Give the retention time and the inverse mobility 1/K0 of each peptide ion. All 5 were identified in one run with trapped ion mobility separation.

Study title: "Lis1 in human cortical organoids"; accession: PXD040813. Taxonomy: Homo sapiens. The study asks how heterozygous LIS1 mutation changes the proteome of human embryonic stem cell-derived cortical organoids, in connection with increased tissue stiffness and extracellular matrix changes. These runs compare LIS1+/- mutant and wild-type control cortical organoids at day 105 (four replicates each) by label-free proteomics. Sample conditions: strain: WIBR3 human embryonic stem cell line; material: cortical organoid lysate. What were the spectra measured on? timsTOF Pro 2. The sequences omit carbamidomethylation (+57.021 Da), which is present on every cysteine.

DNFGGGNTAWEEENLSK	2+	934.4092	45.8	1.046
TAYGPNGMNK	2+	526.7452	10.7	0.817
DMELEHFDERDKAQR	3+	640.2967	25.2	0.847
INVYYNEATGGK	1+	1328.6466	29.2	1.541
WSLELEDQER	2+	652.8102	48.6	0.905